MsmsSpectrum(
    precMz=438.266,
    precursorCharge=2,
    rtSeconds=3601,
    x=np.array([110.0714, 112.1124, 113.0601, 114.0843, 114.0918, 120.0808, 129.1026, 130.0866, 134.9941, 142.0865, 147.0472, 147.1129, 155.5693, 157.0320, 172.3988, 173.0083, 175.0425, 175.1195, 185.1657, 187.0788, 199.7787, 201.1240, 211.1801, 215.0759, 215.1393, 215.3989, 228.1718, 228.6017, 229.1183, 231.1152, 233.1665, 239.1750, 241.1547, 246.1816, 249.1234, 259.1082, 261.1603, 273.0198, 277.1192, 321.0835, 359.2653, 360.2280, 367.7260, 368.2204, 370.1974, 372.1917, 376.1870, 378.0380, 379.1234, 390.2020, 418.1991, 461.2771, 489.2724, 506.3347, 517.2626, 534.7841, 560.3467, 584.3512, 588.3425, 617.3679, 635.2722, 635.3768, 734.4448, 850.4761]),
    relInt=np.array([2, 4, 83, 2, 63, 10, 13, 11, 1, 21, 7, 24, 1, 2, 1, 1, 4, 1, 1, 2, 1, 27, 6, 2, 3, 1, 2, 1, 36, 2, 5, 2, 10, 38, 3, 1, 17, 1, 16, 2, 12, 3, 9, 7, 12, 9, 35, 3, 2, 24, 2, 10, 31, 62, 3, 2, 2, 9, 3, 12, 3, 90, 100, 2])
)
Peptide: [+42.0106]-VVEFLVK, 0.99
Modified residues: acetylation on the N-terminus
Molecular formula: C43H70N8O11
Matched intensity: 79%
Bond coverage: 6 of 6
Protein: Cyclin-dependent kinase 4 inhibitor C (CDKN2C, P42773)
Position in protein: 118-124
Protein's organism: Homo sapiens
Marked peaks:
a1	114.0918
immonium F	120.0808
y1-H2O	129.1026
y1-NH3	130.0866
b1	142.0865
y1	147.1129
internal-VE-CO	201.1240
y2-H2O	228.1718
internal-VE	229.1183
internal-FL-CO	233.1665
b2	241.1547
y2	246.1816
internal-EF-CO	249.1234
internal-EF-H2O	259.1082
internal-FL	261.1603
internal-EF	277.1192
y3	359.2653
internal-FLV	360.2280
y6^2	367.7260
b3	370.1974
internal-EFL-H2O	372.1917
internal-VEF	376.1870
internal-EFL	390.2020
a4	489.2724
y4	506.3347
b4	517.2626
y5-H2O	617.3679
y5	635.3768
y6	734.4448

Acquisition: Sample origin: Homo sapiens. Proteins were subjected to digestion with trypsin. Precursors were fragmented using HCD.